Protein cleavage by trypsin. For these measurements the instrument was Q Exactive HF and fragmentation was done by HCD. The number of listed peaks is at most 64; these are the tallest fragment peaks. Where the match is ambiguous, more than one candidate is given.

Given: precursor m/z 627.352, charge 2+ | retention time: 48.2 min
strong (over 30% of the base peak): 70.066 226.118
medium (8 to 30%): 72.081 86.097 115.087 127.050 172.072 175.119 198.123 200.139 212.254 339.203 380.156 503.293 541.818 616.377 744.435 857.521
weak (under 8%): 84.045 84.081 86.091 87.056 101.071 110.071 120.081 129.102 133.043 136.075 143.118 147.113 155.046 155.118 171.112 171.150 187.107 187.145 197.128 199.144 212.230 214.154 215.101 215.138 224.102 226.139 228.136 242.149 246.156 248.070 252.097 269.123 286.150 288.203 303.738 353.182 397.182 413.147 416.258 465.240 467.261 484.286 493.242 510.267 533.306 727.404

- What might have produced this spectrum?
  GNPQIQISQLR - 99%

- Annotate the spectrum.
  70.066 = imm P; 84.045 = imm Q-NH3; 86.097 = imm L/I; 87.056 = imm N; 101.071 = imm Q; 155.046 = b2-NH3+; 172.072 = b2+; 175.119 = y1+; 198.123 = internal-PQ-CO; 214.154 = internal-QI-CO; 226.118 = internal-PQ; 242.149 = internal-QI; 252.097 = b3-NH3+; 269.123 = b3+; 288.203 = y2+; 339.203 = internal-PQI; 380.156 = b4-NH3+; 397.182 = b4+; 416.258 = y3+; 467.261 = internal-PQIQ; 484.286 = y8-H2O++; 493.242 = b5-NH3+; 503.293 = y4+; 510.267 = b5+; 533.306 = y9-NH3++; 541.818 = y9++; 616.377 = y5+; 727.404 = y6-NH3+; 744.435 = y6+; 857.521 = y7+

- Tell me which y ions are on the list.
  y1, y2, y3, y4, y5, y6, y7 and y9.

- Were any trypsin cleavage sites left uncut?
  None were missed.

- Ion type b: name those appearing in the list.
  b2, b3, b4 and b5.

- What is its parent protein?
  HD-superfamily hydrolase (FTRO_0021370, A0A3F3H7J5), residues 78 to 88.